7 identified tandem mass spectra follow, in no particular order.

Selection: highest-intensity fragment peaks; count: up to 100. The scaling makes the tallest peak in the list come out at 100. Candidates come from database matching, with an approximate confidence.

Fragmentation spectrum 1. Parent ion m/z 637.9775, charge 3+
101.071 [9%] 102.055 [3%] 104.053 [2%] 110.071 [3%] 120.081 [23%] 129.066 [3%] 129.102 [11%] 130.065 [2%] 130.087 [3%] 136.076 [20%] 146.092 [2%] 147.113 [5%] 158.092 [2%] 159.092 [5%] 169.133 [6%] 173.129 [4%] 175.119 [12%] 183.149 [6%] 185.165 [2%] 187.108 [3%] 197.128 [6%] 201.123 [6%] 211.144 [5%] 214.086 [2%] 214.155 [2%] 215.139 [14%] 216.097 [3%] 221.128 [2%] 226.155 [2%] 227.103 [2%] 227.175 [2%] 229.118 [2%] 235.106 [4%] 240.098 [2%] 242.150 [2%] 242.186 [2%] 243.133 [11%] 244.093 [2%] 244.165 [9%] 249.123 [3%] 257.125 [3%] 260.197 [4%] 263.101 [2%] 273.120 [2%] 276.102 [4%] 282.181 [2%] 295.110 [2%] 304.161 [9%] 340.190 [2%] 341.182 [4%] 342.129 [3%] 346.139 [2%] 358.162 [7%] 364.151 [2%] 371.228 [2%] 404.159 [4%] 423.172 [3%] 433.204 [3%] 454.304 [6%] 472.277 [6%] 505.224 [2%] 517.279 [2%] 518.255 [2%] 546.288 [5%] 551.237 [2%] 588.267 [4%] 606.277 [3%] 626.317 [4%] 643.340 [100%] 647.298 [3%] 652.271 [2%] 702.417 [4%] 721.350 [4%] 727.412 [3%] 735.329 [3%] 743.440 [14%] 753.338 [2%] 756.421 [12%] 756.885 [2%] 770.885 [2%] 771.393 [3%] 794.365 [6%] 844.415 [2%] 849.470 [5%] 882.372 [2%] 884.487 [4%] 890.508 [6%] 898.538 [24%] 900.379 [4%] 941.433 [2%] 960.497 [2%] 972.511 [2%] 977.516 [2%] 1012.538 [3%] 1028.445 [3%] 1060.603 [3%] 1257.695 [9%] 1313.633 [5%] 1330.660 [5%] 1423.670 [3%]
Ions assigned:
Imm-Q: 101.071
Imm-E: 102.055
Imm-M: 104.053
Imm-F: 120.081
y1-NH3+: 158.092
y1+: 175.119
internal IP-CO: 183.149
internal IP: 211.144
internal QI-CO: 214.155
a2+: 215.139
internal FT-CO: 221.128
internal DF-CO: 235.106
internal QI: 242.150
b2+: 243.133
internal FT: 249.123
internal QQ: 257.125
internal DF: 263.101
internal M[+15.9949]Q: 276.102
internal FM[+15.9949]: 295.110
y2+: 304.161
internal DFT-H2O: 346.139
b3+: 358.162
internal DFT: 364.151
internal M[+15.9949]QQ: 404.159
internal FM[+15.9949]Q: 423.172
y3+: 433.204
b4+: 505.224
y4+: 546.288
b5-H2O+: 588.267
b5+: 606.277
y5-NH3+: 626.317
y5+: 643.340
b6-H2O+: 735.329
b6+: 753.338
y6+: 756.421
b7-H2O+: 882.372
y7+: 884.487
b7+: 900.379
y8+: 1012.538
b8+: 1028.445
Call: LEDFTFM[+15.9949]QQIPLEER - 99%
Precursor error: +1.2 ppm
Taxon: Danio rerio
Precursor neutral mass: 1910.911 Da
Order not shown by the fragments: L1-E2

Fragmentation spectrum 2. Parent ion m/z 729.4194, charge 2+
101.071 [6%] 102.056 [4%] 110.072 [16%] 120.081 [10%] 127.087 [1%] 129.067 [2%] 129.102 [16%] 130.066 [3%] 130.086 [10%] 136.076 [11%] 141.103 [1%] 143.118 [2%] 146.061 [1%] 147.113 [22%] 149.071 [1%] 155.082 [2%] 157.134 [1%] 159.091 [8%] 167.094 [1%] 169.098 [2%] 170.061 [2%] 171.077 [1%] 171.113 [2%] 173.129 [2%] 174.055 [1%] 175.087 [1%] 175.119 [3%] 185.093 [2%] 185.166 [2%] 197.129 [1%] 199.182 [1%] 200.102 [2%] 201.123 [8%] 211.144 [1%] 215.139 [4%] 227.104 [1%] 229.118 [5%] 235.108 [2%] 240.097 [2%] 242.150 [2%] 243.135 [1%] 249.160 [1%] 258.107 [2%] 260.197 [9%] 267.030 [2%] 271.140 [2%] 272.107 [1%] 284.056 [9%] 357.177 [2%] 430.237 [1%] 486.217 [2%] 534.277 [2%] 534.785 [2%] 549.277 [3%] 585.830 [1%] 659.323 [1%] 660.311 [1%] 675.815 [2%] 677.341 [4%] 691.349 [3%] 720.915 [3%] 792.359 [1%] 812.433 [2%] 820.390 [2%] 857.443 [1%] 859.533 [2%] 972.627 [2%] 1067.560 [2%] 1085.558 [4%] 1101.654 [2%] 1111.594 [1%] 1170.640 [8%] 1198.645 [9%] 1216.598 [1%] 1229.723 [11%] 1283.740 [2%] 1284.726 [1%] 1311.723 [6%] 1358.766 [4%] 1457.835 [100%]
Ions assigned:
Imm-Q: 101.071
Imm-E: 102.056
y1-H2O+: 129.102
y1-NH3+: 130.086
y1+: 147.113
a2+: 201.123
b2+: 229.118
y2+: 260.197
b3+: 357.177
b4+: 486.217
b10-H2O++: 534.277
b7+: 812.433
y8+: 859.533
y9+: 972.627
b10+: 1085.558
y10+: 1101.654
b11+: 1198.645
y11+: 1229.723
a12+: 1283.740
b12+: 1311.723
y12+: 1358.766
prec+: 1457.835
Call: VEQELGRVSSLIK - 99%
Precursor error: -0.5 ppm
Taxon: Danio rerio
Precursor neutral mass: 1456.824 Da
Order not shown by the fragments: G6-R7, V8-S10

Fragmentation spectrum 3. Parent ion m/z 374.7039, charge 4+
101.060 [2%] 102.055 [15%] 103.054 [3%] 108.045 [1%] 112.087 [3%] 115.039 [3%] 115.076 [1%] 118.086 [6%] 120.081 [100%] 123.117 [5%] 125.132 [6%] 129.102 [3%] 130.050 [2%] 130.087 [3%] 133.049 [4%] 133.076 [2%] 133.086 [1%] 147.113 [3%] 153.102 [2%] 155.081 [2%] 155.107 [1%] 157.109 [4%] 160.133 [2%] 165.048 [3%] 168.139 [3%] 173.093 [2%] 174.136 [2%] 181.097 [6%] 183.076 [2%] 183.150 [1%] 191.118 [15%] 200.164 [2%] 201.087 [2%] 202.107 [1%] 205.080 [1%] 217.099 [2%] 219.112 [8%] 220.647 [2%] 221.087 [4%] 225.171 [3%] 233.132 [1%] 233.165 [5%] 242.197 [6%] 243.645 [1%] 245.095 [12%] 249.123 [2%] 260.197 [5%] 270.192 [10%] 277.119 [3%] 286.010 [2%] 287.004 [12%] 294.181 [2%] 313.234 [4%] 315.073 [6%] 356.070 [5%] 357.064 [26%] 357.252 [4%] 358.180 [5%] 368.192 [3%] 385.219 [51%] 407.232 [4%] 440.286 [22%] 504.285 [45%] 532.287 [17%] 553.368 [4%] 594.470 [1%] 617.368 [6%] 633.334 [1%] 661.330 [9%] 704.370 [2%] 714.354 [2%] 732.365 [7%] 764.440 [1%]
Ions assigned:
Imm-E: 102.055
Imm-R-NH3: 112.087
Imm-F: 120.081
y1-H2O+: 129.102
y1-NH3+: 130.087
y1+: 147.113
internal EA-CO: 173.093
internal EA-H2O: 183.076
internal AF-CO: 191.118
internal EA: 201.087
internal PM[+15.9949]-CO: 217.099
internal AF: 219.112
a2+: 242.197
internal PM[+15.9949]: 245.095
internal FE-CO: 249.123
y2+: 260.197
b2+: 270.192
internal FE: 277.119
internal LPM[+15.9949]: 358.180
b3-NH3+: 368.192
b3+: 385.219
y3+: 407.232
y4-CH4SO+: 440.286
y4+: 504.285
b4+: 532.287
y5-CH4SO+: 553.368
y5+: 617.368
a5+: 633.334
b5+: 661.330
a6+: 704.370
b6-H2O+: 714.354
b6+: 732.365
y6+: 764.440
Call: RIDFEAFLPM[+15.9949]LK - 99%
Precursor error: -2.7 ppm
Taxon: Danio rerio
Precursor neutral mass: 1494.786 Da
Order not shown by the fragments: R1-I2

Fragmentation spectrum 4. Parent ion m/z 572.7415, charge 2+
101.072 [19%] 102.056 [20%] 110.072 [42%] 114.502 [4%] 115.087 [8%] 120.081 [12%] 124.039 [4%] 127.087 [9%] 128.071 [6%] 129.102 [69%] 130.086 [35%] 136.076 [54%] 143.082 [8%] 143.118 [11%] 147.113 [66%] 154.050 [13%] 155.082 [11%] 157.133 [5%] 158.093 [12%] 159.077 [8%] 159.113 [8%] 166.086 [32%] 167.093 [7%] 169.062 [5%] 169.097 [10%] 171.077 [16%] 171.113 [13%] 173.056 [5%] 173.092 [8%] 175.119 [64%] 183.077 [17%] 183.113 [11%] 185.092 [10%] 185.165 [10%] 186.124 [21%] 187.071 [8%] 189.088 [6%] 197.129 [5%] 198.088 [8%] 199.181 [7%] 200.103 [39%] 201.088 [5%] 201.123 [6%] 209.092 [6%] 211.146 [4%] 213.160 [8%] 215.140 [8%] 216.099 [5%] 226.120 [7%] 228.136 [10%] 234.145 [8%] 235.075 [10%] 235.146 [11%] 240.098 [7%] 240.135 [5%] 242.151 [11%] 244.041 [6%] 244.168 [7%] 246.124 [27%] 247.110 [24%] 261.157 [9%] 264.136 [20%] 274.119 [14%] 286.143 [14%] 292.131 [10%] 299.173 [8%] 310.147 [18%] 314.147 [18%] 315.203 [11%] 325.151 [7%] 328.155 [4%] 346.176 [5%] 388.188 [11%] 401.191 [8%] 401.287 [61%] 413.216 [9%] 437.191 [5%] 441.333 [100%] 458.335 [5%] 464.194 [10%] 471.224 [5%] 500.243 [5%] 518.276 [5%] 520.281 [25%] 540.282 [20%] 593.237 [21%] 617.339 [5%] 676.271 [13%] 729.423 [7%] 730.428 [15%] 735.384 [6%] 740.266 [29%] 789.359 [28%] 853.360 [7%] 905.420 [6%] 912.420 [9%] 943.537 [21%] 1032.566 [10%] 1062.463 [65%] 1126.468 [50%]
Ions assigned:
a1+: 101.072
Imm-E: 102.056
Imm-Y: 136.076
y1-NH3+: 158.093
y1+: 175.119
a2+: 264.136
b2-H2O+: 274.119
b2+: 292.131
b3-NH3+: 388.188
y3+: 464.194
y4+: 593.237
y5-CH4SO+: 676.271
y5+: 740.266
y6-CH4SO+: 789.359
y6+: 853.360
Call: QYIM[+15.9949]EC[+57.0215]ER - 99%
Precursor error: -0.4 ppm
Taxon: Danio rerio
Precursor neutral mass: 1143.468 Da
Order not shown by the fragments: Q1-Y2, C6-E7

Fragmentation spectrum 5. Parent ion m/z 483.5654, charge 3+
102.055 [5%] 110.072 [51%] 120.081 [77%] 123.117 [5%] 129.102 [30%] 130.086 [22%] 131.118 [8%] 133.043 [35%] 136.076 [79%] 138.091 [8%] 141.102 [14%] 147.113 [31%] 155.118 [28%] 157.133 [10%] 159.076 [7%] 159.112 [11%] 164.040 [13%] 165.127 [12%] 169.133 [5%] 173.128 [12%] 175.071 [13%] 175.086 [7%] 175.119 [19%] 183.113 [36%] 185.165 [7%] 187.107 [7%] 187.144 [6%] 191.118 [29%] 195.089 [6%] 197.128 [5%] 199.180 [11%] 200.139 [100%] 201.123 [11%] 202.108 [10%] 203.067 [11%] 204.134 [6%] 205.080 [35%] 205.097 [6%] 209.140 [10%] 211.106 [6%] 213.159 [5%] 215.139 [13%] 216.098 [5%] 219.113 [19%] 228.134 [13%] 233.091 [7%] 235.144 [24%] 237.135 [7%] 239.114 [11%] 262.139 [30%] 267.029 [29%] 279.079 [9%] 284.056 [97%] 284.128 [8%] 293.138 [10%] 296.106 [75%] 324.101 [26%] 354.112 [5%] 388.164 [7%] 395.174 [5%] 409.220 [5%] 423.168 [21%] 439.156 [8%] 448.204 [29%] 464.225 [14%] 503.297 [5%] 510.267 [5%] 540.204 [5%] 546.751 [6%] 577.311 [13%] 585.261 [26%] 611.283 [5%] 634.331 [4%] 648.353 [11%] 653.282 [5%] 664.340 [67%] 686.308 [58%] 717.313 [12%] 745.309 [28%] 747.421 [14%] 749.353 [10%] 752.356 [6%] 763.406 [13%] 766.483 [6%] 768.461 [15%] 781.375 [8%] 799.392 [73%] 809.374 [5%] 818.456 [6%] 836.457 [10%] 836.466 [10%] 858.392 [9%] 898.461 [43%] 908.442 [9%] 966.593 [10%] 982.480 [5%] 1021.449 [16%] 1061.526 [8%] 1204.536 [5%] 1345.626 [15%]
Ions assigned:
Imm-E: 102.055
Imm-H: 110.072
y1-H2O+: 129.102
y1-NH3+: 130.086
Imm-C(cam): 133.043
Imm-Y: 136.076
y1+: 147.113
a2+: 200.139
b2-NH3+: 211.106
b2+: 228.134
y2+: 262.139
y5-H2O++: 284.128
y5++: 293.138
b3+: 388.164
internal ITHG: 409.220
internal C[+57.0215]YV: 423.168
internal HGED: 439.156
y4+: 448.204
y5+: 585.261
y10++: 611.283
y6+: 686.308
y7-H2O+: 781.375
y7+: 799.392
y8+: 898.461
y9+: 1061.526
y10-NH3+: 1204.536
Call: NLC[+57.0215]YVITHGEDK - 99%
Precursor error: -1.5 ppm
Taxon: Danio rerio
Precursor neutral mass: 1447.674 Da
Order not shown by the fragments: N1-L2, G9-E10

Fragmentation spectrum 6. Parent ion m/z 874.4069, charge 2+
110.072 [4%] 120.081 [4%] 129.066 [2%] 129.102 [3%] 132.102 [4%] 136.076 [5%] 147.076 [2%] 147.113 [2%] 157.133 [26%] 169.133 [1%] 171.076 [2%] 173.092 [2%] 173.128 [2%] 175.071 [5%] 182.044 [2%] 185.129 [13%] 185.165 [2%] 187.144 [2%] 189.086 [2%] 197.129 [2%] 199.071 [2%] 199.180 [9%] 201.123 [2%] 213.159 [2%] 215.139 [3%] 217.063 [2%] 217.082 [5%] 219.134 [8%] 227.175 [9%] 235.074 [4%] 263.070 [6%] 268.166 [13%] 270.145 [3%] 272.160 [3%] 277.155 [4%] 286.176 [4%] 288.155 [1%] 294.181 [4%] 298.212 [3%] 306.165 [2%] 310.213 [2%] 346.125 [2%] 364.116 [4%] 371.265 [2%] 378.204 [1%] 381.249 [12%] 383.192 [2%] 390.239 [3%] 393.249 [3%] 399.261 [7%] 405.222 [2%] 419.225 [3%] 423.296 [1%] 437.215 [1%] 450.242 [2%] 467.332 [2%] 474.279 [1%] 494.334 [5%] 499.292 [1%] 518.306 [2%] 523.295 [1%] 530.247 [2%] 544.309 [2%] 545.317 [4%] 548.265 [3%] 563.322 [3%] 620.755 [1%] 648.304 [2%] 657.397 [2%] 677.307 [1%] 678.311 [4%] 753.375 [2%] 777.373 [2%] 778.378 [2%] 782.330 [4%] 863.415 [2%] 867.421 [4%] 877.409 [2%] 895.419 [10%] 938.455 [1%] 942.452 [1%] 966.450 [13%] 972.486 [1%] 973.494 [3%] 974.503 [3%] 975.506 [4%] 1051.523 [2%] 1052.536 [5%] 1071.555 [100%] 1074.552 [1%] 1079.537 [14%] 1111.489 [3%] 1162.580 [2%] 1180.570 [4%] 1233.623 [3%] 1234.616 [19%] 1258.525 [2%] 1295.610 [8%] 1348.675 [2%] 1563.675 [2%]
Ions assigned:
Imm-H: 110.072
y1+: 132.102
a2+: 157.133
b2+: 185.129
y2-H2O+: 201.123
y2+: 219.134
internal ALT-H2O: 268.166
b3+: 272.160
internal ALT: 286.176
y3-H2O+: 288.155
y3+: 306.165
internal SEE: 346.125
internal TDM[+15.9949]: 364.116
b4-H2O+: 383.192
internal LDHA: 437.215
b5+: 530.247
b12++: 648.304
a8+: 867.421
b8-H2O+: 877.409
b8+: 895.419
a9+: 938.455
b9+: 966.450
b10+: 1079.537
b11-H2O+: 1162.580
b11+: 1180.570
b12+: 1295.610
y14+: 1563.675
Call: AISEELDHALTDM[+15.9949]SSL - 99%
Precursor error: +0.6 ppm
Taxon: Danio rerio
Precursor neutral mass: 1746.799 Da
Order not shown by the fragments: A1-I2, L6-H8

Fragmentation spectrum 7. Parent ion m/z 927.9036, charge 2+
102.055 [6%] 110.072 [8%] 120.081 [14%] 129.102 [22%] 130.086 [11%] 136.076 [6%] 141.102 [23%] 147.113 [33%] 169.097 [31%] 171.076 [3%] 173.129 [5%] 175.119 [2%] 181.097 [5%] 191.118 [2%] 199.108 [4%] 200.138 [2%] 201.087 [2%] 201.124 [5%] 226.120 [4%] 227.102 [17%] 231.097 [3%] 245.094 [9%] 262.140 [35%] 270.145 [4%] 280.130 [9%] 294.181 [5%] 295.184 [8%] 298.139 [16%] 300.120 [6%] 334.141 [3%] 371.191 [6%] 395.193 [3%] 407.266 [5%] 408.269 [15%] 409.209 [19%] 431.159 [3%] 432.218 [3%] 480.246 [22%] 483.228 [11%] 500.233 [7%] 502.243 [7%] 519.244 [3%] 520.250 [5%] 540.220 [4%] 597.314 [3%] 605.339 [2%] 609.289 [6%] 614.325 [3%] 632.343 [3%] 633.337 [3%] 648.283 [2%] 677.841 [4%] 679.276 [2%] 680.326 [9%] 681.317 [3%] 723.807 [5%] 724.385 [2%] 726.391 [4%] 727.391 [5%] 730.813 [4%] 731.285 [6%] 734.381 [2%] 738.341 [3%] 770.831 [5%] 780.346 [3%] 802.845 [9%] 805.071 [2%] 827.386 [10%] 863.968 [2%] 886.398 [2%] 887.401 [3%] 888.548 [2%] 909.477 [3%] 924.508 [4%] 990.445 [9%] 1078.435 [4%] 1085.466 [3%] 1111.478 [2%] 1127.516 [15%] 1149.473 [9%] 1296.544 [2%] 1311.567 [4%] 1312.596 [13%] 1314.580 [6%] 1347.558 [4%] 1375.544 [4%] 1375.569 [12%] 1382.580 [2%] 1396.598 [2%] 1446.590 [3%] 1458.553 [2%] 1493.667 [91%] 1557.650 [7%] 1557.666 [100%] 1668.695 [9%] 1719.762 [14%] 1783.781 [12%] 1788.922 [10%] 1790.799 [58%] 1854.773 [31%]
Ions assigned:
Imm-E: 102.055
Imm-H: 110.072
Imm-F: 120.081
y1-H2O+: 129.102
y1-NH3+: 130.086
Imm-Y: 136.076
a2+: 141.102
y1+: 147.113
b2+: 169.097
internal PE-CO: 199.108
internal AE: 201.087
internal PE: 227.102
internal PM[+15.9949]: 245.094
y2+: 262.140
a3+: 270.145
b3-H2O+: 280.130
b3+: 298.139
internal AFD: 334.141
b4+: 395.193
y3+: 409.209
internal EPM[+15.9949]G: 431.159
y4+: 480.246
y5+: 609.289
y11-H2O++: 648.283
b12-H2O++: 679.276
y6+: 680.326
b13++: 723.807
y12++: 730.813
internal PM[+15.9949]GEHY: 731.285
y13-NH3++: 770.831
y7+: 827.386
y9+: 1127.516
y11-NH3+: 1296.544
b12-CH4SO+: 1311.567
b12+: 1375.569
b13+: 1446.590
y13-CH4SO+: 1493.667
y13+: 1557.666
y14-H2O+: 1668.695
y15-CH4SO+: 1719.762
y15+: 1783.781
Call: APEPM[+15.9949]GEHYFAEAFDK - 99%
Precursor error: -0.2 ppm
Taxon: Danio rerio
Precursor neutral mass: 1853.793 Da
Order not shown by the fragments: M5-E7, H8-Y9

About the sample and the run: Organism(s): Danio rerio. Digest: trypsin. Acquisition was done on Q Exactive. These are deconvoluted peaks, so an ion of higher charge, the precursor included, can appear at its 1+ m/z.